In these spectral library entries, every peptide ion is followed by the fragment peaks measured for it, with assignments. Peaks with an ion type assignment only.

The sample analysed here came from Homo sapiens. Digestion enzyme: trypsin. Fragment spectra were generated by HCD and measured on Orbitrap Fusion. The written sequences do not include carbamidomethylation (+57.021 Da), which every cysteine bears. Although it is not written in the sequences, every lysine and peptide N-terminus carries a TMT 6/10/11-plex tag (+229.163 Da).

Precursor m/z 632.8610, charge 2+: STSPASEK
230.170 ... 1.000 = intact tag; 289.207 ... 0.104 = a1; 317.202 ... 0.220 = b1; 376.275 ... 0.329 = y1; 390.253 ... 0.101 = a2; 418.250 ... 0.263 = b2; 477.288 ... 0.128 = a3; 505.278 ... 0.279 = b3
592.352 ... 0.150 = y3; 623.858 ... 0.098 = prec-H2O 2+; 663.390 ... 0.059 = y4; 673.373 ... 0.090 = b5; 760.437 ... 0.431 = y5; 847.471 ... 0.150 = y6; 889.447 ... 0.092 = b7; 948.521 ... 0.139 = y7
Match confidence: 0.99